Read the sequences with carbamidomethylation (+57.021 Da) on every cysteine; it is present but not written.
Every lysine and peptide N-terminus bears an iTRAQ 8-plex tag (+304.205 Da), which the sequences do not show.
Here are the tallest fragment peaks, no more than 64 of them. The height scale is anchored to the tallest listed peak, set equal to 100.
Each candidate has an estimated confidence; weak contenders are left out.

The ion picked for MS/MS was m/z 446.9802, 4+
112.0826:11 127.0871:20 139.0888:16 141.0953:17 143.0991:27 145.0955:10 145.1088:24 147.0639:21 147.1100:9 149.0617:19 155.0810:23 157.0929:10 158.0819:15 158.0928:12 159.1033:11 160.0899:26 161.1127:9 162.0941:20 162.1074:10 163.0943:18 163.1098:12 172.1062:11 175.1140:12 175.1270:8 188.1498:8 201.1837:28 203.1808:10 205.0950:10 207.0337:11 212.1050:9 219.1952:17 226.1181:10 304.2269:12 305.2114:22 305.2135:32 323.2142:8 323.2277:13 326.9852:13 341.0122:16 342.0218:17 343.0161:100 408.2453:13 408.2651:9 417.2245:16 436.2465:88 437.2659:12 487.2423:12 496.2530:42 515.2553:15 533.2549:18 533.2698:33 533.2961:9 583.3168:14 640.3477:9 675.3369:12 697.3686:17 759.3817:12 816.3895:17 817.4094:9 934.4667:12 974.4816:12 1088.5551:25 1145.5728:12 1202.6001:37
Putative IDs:
- MFGGPGTGSRPSSSR: 99%
Formula: C67[13C]7H121N24[15N]O24S
Monoisotopic mass: 1783.8942 Da
Precursor error: -1.4 ppm
Matched intensity: 31%
Backbone bonds with an ion: 8 of 14
From protein: Vimentin (VIM, A0ABI7YXG4)
Location: 14-28
Protein's organism: Felis catus
Measured neutral mass: 1783.892 Da
Order not fixed by the main ion series: G8-R10, P11-R15
What each peak is:
| m/z | ion |
|---|---|
| 533.2698 | y5 |
| 417.2245 | y8²⁺ |
| 934.4667 | y9 |
| 496.2530 | y10²⁺ |
| 1088.5551 | y11 |
| 1145.5728 | y12 |
| 1202.6001 | y13 |
| 675.3369 | y14²⁺ |
| 583.3168 | b2 |
| 640.3477 | b3 |
| 697.3686 | b4 |
| 158.0928 | y1-NH3 |
| 515.2553 | y5-H2O |
| 759.3817 | y7-NH3 |
| 816.3895 | y8-NH3 |
| 974.4816 | y10-NH3 |
| 487.2423 | y10-H2O²⁺ |
| 408.2651 | a1 |
| 212.1050 | GGP internal |
| 305.2135 | intact tag |

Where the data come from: The sample was taken from Felis catus. Sample conditions: time: 7 days post-infection. The protein sample was treated with trypsin for digestion. The instrument was TripleTOF 5600.